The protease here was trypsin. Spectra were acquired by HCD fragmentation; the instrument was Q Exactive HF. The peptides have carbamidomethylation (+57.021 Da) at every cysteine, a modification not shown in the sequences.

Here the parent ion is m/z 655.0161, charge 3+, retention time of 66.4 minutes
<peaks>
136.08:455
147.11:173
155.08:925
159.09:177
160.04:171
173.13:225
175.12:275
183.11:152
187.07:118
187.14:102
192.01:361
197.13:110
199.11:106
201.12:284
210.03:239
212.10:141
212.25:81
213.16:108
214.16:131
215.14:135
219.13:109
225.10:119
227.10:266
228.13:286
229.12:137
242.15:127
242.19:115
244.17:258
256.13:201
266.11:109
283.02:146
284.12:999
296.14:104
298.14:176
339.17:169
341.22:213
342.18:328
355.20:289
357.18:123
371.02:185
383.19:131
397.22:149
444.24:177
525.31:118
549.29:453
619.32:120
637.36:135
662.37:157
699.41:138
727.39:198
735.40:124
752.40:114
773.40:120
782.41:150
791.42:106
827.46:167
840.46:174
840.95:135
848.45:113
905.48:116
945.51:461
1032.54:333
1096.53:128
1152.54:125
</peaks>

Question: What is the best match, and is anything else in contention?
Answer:
1. GPEVQLVAHSPWLKDSLS - 0.99

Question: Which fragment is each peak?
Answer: 155.08 b2, 159.09 imm W, 201.12 y2-18, 219.13 y2, 256.13 a3, 266.11 b3-18, 284.12 b3, 296.14 internal AHS, 339.17 internal EVQ-18, 341.22 internal VQL, 355.20 a4, 357.18 internal EVQ, 383.19 b4, 397.22 internal PWL, 444.24 internal LKDS, 525.31 internal PWLK, 549.29 y5, 662.37 y6, 782.41 y14-17^2, 840.46 y15^2, 848.45 y7, 945.51 y8, 1032.54 y9

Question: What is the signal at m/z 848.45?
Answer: The peak at m/z 848.45 is y7: the last 7 residues (WLKDSLS), charge 1+.

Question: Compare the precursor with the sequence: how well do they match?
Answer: From the calculated m/z, 655.0143, an error of +2.7 ppm follows.

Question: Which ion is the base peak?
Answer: m/z 284.12 is identified as b3, representing the first 3 residues (GPE), charge 1+.

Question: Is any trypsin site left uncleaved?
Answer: Missed sites: 1, after K14.